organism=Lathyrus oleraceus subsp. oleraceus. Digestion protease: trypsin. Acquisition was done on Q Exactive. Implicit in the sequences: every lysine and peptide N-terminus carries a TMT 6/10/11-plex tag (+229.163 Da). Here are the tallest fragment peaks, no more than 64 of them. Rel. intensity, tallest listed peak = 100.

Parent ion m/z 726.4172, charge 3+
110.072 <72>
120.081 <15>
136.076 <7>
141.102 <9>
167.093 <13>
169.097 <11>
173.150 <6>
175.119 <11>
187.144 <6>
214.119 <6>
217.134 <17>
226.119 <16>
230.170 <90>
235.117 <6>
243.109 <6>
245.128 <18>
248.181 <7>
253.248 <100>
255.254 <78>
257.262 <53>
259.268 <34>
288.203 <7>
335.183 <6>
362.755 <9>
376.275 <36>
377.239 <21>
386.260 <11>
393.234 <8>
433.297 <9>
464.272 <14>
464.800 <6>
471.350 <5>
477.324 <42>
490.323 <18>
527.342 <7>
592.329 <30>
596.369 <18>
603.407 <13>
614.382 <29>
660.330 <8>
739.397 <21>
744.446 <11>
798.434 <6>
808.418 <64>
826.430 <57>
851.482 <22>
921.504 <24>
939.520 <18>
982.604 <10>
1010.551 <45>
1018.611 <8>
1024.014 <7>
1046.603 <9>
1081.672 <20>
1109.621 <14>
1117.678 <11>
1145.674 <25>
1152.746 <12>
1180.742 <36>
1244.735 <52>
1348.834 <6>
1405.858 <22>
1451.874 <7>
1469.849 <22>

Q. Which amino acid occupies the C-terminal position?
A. K, that is, lysine.

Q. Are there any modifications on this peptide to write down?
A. No modification to report.

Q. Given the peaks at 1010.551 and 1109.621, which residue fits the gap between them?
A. The observed gap, 99.070, agrees with the residue mass of valine (V), 99.068.

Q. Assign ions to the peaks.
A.
ion	m/z
y1 +K	376.275
y2 +T	477.324
y3 +H	614.382
b1 +Y	393.234
b2 +A	464.272
b3 +Q	592.329
b4 +F	739.397
b5 +S	826.430
b6 +L	939.520
b7 +A	1010.551
b8 +V	1109.621
y3-H2O	596.369
b5-H2O	808.418
b6-H2O	921.504
a5	798.434
imm H	110.072
imm F	120.081
imm Y	136.076
intact tag	230.170

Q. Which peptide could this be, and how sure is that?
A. YAQFSLAVVNQIHTK
Conf.: very likely
Alternatives: -